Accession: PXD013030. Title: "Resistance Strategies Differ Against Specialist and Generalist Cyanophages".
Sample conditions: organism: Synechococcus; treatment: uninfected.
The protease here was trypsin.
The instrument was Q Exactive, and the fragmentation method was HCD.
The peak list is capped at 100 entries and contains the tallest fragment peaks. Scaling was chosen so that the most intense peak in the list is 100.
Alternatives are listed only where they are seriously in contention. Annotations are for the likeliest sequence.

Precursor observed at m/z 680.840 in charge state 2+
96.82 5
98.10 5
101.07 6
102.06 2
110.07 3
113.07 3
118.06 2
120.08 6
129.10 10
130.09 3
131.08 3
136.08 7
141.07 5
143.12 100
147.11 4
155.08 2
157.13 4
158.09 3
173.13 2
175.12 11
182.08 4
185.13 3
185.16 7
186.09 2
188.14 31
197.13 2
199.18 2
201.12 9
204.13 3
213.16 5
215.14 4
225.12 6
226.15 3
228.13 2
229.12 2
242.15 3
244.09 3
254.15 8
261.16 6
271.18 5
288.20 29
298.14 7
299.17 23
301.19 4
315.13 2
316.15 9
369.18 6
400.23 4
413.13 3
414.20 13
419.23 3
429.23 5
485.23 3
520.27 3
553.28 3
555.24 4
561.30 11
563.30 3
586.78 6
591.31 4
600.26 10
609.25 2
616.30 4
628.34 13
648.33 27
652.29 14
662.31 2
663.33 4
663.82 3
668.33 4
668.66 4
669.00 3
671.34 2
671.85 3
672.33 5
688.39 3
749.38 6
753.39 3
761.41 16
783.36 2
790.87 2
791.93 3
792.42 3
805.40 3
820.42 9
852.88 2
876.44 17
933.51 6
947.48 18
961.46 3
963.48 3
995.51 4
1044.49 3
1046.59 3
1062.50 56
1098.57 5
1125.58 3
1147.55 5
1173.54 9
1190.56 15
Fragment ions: immonium Q = 101.07, a1 = 143.12, y1-NH3 = 158.09, int. LS-CO = 173.13, y1 = 175.12, int. LS = 201.12, int. DL = 229.12, int. QD = 244.09, a2 = 271.18, y2 = 288.20, int. DLS-H2O = 298.14, b2 = 299.17, int. QDA = 315.13, int. DLS = 316.15, b3 = 414.20, b4 = 485.23, y5 = 561.30, y11-H2O²⁺ = 586.78, b5 = 600.26, y6 = 648.33, parent-NH3²⁺ = 672.33, y7 = 761.41, y8 = 876.44, y9 = 947.48, y10-H2O = 1044.49, y10 = 1062.50, y11-NH3 = 1173.54, y11 = 1190.56
Best candidate: (cam)-LQDADLSGTDLR - highly likely
Calculated monoisotopic mass: 1359.6630 Da
Bonds covered: 9 of 11
Measured neutral mass: 1359.665 Da
Residues whose order the peaks leave open: G8-D10